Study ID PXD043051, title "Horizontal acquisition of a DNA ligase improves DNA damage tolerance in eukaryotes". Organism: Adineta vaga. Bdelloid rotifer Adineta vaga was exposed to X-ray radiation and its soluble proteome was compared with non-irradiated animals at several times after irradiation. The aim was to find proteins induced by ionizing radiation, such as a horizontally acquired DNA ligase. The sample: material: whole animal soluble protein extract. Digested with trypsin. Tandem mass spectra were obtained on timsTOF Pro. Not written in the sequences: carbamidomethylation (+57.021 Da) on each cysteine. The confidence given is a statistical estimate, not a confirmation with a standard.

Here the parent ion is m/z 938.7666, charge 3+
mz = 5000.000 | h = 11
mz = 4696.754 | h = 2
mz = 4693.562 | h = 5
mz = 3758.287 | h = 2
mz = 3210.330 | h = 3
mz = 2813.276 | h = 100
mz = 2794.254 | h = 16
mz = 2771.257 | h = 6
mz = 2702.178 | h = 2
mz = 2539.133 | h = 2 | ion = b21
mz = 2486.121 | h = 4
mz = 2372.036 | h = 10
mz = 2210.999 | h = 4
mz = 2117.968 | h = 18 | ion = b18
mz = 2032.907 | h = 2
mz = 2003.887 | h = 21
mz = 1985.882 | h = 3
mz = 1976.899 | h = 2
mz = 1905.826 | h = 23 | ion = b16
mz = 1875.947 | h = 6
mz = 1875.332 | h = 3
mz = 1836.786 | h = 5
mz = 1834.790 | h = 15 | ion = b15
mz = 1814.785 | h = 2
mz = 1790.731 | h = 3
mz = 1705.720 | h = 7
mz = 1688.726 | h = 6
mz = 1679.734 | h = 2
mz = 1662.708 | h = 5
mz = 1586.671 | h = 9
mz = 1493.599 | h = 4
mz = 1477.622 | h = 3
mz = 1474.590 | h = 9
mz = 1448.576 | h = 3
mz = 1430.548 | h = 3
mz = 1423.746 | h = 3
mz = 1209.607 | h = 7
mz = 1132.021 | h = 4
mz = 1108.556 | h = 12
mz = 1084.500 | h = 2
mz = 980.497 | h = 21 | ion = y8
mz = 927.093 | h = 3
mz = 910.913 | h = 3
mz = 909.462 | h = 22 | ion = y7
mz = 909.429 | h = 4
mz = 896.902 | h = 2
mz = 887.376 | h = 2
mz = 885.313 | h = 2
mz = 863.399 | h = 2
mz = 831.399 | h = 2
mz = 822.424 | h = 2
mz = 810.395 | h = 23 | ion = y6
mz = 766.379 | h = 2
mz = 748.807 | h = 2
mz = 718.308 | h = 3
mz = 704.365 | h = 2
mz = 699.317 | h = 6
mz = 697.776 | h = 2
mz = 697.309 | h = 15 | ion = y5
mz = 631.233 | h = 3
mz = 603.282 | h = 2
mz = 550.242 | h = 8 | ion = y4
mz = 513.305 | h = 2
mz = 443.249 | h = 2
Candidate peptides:
#1 M(ox)DTLCDLYETM(ox)SITKAVIFCNTR (prob. 0.90)
PTMs: oxidation on M1 and oxidation on M11; Calculated mass: 2813.2744 Da; Mass error: +1.3 ppm; Bonds covered: 6 of 22; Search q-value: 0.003; Order not shown by the fragments: M1-K15, C20-N21, T22-R23